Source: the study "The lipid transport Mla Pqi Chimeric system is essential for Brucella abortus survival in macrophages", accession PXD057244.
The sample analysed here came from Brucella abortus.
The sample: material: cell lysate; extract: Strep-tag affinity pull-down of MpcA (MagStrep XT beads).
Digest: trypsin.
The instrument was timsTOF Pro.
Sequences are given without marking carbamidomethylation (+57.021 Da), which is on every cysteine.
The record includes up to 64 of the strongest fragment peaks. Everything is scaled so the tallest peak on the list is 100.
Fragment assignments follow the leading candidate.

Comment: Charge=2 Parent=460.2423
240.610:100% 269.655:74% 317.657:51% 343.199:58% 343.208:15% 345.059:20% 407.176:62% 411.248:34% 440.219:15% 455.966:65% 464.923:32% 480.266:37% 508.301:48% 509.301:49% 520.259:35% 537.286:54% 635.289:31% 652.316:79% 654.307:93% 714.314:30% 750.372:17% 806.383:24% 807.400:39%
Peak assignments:
- y3, 343.208
- y4, 480.266
- y5, 537.286
- y6, 652.316
- y8, 806.383
- b5, 440.219
- y5-NH3, 520.259
- y6-NH3, 635.289
- y6-H2O(2+), 317.657
Putative peptide: LGPDGHPAR
Posterior probability: 99%
Competing matches: none close
Modifications: none
Molecular formula: C39H62N14O12
Calculated monoisotopic mass: 918.4672 Da
Explained intensity: 32%
Bond coverage: 5 of 8
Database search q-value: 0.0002
Precursor neutral mass: 918.470 Da